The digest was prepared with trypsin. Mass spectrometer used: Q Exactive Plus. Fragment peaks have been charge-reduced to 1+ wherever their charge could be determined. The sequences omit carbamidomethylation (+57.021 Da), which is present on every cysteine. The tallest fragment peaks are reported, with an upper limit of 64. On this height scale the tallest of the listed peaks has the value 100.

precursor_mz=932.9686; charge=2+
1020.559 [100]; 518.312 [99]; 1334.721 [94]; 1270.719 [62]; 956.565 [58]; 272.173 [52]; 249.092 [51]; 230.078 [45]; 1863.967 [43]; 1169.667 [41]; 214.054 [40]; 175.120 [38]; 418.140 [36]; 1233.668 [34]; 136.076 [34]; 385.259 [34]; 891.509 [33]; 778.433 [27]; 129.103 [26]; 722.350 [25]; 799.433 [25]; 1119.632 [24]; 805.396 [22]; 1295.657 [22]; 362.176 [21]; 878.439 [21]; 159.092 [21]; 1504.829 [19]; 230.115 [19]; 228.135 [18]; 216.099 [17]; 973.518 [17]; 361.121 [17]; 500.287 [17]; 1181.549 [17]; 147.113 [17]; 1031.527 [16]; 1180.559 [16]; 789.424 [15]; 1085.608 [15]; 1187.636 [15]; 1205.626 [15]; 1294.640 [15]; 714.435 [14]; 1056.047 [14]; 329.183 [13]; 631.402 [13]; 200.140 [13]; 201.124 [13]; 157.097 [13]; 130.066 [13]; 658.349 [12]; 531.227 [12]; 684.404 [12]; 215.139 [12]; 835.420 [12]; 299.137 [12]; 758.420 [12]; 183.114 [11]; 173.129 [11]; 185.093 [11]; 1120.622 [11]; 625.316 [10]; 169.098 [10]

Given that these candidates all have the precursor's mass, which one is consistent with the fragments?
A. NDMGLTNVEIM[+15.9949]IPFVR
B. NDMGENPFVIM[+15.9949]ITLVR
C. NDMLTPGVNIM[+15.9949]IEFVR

A (NDMGLTNVEIM[+15.9949]IPFVR). The b and y ions that match come to 14 for A, 5 for B and 4 for C.

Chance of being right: 99%
Ions assigned: 175.120 y1; 518.312 y4; 631.402 y5; 778.433 y6; 891.509 y7; 1020.559 y8; 1119.632 y9; 1233.668 y10; 1334.721 y11; 1504.829 y13; 230.078 b2; 361.121 b3; 418.140 b4; 531.227 b5; 714.435 y6-CH4SO; 956.565 y8-CH4SO; 1169.667 y10-CH4SO; 1270.719 y11-CH4SO; 329.183 LTN internal; 1120.622 y9 M+1